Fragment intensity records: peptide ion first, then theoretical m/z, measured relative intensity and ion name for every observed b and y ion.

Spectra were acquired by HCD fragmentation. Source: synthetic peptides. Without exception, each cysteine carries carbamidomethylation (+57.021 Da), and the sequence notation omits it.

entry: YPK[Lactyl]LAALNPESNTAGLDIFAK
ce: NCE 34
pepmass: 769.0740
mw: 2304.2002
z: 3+
mz: [147.113, 183.113, 218.150, 261.123, 365.218, 461.239, 478.302, 574.324, 593.329, 645.361, 681.849, 706.413, 716.398, 763.435, 829.482, 834.472, 935.520, 943.525, 1049.563, 1136.595, 1169.620, 1362.690]
intensity: [35, 9, 25, 7, 58, 49, 28, 32, 31, 36, 26, 13, 87, 87, 49, 80, 30, 100, 22, 60, 39, 12]
annotation: ["y1", "y3++", "y2", "b2", "y3", "b3", "y4", "b4", "y5", "b5", "y13++", "y6", "b6", "y7", "b7", "y8", "y9", "b8", "y10", "y11", "b10", "y13"]

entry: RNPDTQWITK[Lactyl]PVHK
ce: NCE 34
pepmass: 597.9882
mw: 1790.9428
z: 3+
mz: [147.113, 271.151, 284.172, 292.643, 340.708, 383.240, 391.232, 447.774, 449.712, 480.293, 483.231, 584.279, 680.409, 712.337, 761.407, 781.457, 894.541, 898.417, 1011.501, 1080.620, 1112.548, 1312.664]
intensity: [11, 10, 29, 3, 2, 2, 4, 3, 7, 70, 33, 20, 19, 100, 4, 79, 29, 48, 6, 15, 7, 2]
annotation: ["y1", "b2", "y2", "b5++", "y5++", "y3", "y6++", "y7++", "b7++", "y4", "b4", "b5", "y5", "b6", "y12++", "y6", "y7", "b7", "b8", "y8", "b9", "b10"]

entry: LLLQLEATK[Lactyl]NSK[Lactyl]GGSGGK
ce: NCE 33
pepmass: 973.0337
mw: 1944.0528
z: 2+
mz: [147.113, 204.134, 227.175, 261.156, 340.259, 348.188, 405.209, 462.231, 468.318, 581.402, 582.796, 662.347, 710.445, 739.378, 749.379, 781.482, 863.422, 1063.538, 1164.585, 1235.623, 1364.665, 1477.749, 1605.808, 1718.892]
intensity: [17, 11, 100, 14, 30, 13, 20, 76, 33, 11, 2, 31, 6, 2, 50, 3, 68, 53, 68, 83, 82, 54, 15, 6]
annotation: ["y1", "y2", "b2", "y3", "b3", "y4", "y5", "y6", "b4", "b5", "y11++", "y7", "b6", "y14++", "y8", "b7", "y9", "y10", "y11", "y12", "y13", "y14", "y15", "y16"]

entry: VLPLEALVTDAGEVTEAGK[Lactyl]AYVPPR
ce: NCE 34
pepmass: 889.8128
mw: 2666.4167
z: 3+
mz: [175.119, 213.160, 272.172, 310.213, 369.224, 423.297, 468.293, 552.339, 623.376, 631.356, 702.393, 736.460, 835.529, 902.509, 936.576, 959.531, 1030.568, 1051.603, 1122.641, 1159.611, 1260.658, 1308.705, 1359.727, 1407.773, 1488.769, 1545.791]
intensity: [18, 3, 4, 3, 100, 1, 11, 2, 19, 11, 15, 8, 6, 4, 1, 21, 14, 1, 2, 7, 13, 2, 3, 1, 1, 1]
annotation: ["y1", "b2", "y2", "b3", "y3", "b4", "y4", "b5", "b6", "y5", "y6", "b7", "b8", "y7", "b9", "y8", "y9", "b10", "b11", "y10", "y11", "b13", "y12", "b14", "y13", "y14"]